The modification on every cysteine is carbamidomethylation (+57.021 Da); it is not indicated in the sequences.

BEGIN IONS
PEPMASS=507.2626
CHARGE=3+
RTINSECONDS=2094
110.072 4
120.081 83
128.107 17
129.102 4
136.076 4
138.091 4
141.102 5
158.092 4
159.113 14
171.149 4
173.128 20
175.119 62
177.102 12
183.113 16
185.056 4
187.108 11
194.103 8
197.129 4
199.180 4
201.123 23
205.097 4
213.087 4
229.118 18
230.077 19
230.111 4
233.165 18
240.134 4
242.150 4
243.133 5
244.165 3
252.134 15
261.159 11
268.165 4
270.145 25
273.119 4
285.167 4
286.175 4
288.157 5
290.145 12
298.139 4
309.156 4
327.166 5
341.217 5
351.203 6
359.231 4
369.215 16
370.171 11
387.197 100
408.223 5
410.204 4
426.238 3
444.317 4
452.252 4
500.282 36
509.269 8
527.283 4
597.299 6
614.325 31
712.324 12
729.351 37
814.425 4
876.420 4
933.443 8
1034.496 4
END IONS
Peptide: VTSVVTGFN(+0.98)NLPDR
Confidence in the match: 98%
Precursor error: -1.2 ppm; Intensity explained: 74%; Bonds covered: 11 of 13; Protein match: N-acetyllactosaminide beta-1,3-N-acetylglucosaminyltransferase 2 (B3GNT2, Q9NY97); Position in protein: 102-115; Observed mass: 1518.766 Da
Peak labels: y1 = 175.119, y2 = 290.145, y3 = 387.197, y3²⁺ = 194.103, y4 = 500.282, y5 = 614.325, y6 = 729.351, y7 = 876.420, y8 = 933.443, y9 = 1034.496, b2 = 201.123, b3 = 288.157, y1-NH3 = 158.092, y2-NH3 = 273.119, y3-NH3 = 370.171, y5-NH3 = 597.299, y6-NH3 = 712.324, b2-H2O = 183.113, b3-H2O = 270.145, b4-H2O = 369.215, a2 = 173.128, internal-SV-CO = 159.113, internal-GF-CO = 177.102, internal-SV = 187.108, internal-GF = 205.097, internal-PD = 213.087, internal-N(+0.98)N = 230.077, internal-SVV-H2O = 268.165, internal-SVV = 286.175, immonium F = 120.081

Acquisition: The sample was sourced from Homo sapiens. Protein cleavage by trypsin. Fragmentation used: HCD.